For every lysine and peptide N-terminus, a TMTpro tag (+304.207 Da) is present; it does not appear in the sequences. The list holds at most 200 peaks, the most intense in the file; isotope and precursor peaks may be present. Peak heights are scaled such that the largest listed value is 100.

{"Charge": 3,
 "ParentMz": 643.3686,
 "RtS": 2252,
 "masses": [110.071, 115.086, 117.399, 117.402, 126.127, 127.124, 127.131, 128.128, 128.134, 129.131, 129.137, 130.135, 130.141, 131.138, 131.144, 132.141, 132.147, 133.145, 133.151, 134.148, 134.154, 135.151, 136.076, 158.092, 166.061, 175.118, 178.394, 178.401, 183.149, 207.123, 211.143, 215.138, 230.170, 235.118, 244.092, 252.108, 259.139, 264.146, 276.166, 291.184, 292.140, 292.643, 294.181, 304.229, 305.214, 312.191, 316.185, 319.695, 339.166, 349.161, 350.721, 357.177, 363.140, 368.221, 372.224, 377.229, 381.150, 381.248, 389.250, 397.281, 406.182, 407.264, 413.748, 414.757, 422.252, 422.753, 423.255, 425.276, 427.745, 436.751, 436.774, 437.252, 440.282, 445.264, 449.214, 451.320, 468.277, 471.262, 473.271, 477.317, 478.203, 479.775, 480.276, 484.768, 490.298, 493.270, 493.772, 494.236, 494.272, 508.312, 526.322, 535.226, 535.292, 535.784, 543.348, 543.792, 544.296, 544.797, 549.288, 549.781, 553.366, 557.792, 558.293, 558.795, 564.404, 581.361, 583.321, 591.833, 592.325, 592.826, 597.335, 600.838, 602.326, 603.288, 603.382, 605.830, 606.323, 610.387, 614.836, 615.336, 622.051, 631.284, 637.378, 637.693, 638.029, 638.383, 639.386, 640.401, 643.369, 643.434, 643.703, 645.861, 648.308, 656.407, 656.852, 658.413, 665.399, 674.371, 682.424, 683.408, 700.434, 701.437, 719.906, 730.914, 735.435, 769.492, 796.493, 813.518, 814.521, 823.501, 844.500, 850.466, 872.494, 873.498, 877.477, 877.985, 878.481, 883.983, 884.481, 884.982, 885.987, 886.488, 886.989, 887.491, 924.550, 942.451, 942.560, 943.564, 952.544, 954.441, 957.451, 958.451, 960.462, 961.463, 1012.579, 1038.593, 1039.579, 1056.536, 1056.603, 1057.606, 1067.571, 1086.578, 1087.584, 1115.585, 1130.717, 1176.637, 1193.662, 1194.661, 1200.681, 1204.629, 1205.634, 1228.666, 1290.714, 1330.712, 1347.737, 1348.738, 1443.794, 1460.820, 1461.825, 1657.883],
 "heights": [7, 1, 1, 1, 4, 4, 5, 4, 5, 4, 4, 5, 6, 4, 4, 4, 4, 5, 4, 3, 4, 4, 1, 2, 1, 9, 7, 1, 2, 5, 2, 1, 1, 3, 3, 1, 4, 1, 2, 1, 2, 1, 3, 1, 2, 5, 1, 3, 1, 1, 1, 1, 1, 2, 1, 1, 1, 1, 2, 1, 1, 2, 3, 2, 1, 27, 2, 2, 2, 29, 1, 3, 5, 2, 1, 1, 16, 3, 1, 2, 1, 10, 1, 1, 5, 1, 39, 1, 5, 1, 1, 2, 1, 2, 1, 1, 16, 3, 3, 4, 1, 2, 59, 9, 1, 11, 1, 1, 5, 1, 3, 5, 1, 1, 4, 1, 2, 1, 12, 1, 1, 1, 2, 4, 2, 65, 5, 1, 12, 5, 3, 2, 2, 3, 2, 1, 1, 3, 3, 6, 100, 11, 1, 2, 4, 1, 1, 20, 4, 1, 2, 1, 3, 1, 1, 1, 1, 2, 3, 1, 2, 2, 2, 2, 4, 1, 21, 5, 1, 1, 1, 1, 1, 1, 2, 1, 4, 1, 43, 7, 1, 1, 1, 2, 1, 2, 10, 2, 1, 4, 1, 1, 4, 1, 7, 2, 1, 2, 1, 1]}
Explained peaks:
110.071 → Imm-H
126.127 → reporter
127.124 → reporter
127.131 → reporter
128.128 → reporter
128.134 → reporter
129.131 → reporter
129.137 → reporter
130.135 → reporter
130.141 → reporter
131.138 → reporter
131.144 → reporter
132.141 → reporter
132.147 → reporter
133.145 → reporter
133.151 → reporter
134.148 → reporter
134.154 → reporter
135.151 → reporter
136.076 → Imm-Y
158.092 → y_1-NH3+
175.118 → y_1+
183.149 → IP-CO internal
207.123 → PH-CO internal
211.143 → IP internal
215.138 → LT internal
235.118 → PH internal
244.092 → NE internal
252.108 → HN internal
259.139 → y_2-NH3+
276.166 → y_2+
292.140 → GPH internal
294.181 → PLT-H2O internal
305.214 → whole tag
312.191 → PLT internal
316.185 → TLT internal
339.166 → NEI-H2O internal
349.161 → PHN internal
350.721 → y_6++
357.177 → NEI internal
363.140 → HNE-H2O internal
372.224 → y_3-NH3+
381.150 → HNE internal
389.250 → y_3+
406.182 → GPHN internal
407.264 → y_7++
425.276 → IPLT internal
427.745 → b_5-H2O++
436.751 → b_5++
437.252 → b_5++ 13C
440.282 → a_1+
468.277 → b_1+
473.271 → y_4-NH3+
478.203 → PHNE internal
484.768 → b_6-H2O++
490.298 → y_4+
493.772 → b_6++
494.236 → HNEI internal
494.272 → b_6++ 13C
526.322 → PLTLT internal
549.288 → b_7-H2O++
549.781 → b_7-NH3++
553.366 → a_2+
558.293 → b_7++
558.795 → b_7++ 13C
581.361 → b_2+
597.335 → y_10++
603.382 → y_5+
605.830 → b_8-H2O++
606.323 → b_8-NH3++
610.387 → a_3+
614.836 → b_8++
615.336 → b_8++ 13C
637.693 → precursor-NH3+++
638.029 → precursor-NH3+++ 13C
638.383 → b_3+
639.386 → b_3+ 13C
643.369 → precursor+++
643.703 → precursor+++ 13C
645.861 → y_11++
674.371 → y_12++
682.424 → y_6-H2O+
683.408 → y_6-NH3+
700.434 → y_6+
701.437 → y_6+ 13C
719.906 → b_10++
730.914 → y_13++
735.435 → b_4+
796.493 → y_7-NH3+
813.518 → y_7+
814.521 → y_7+ 13C
844.500 → a_5+
872.494 → b_5+
873.498 → b_5+ 13C
924.550 → y_8-H2O+
942.560 → y_8+
943.564 → y_8+ 13C
1038.593 → y_9-H2O+
1039.579 → y_9-NH3+
1056.603 → y_9+
1057.606 → y_9+ 13C
1087.584 → a_7+
1115.585 → b_7+
1176.637 → y_10-NH3+
1193.662 → y_10+
1194.661 → y_10+ 13C
1228.666 → b_8+
1290.714 → y_11+
1330.712 → y_12-NH3+
1347.737 → y_12+
1348.738 → y_12+ 13C
1443.794 → y_13-NH3+
1460.820 → y_13+
1461.825 → y_13+ 13C
Hits: {"YLGPHNEIPLTLTR": 0.99}
Modified residues: only the fixed ones | Formula: C82[13C]7H143N21[15N]2O24 | Matched intensity: 80% | Bonds covered: 13 of 13 | Source protein: Regulatory protein SWI6 (SWI6, P09959) | Residues: 9-22

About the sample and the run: Origin (species): Saccharomyces cerevisiae. Experimental condition: strain: W303; material: cells; genotype: wild type; medium: YEPD (yeast extract, peptone, glucose); method: TMT isobaric labelling. Proteins were proteolysed with trypsin. These are HCD spectra.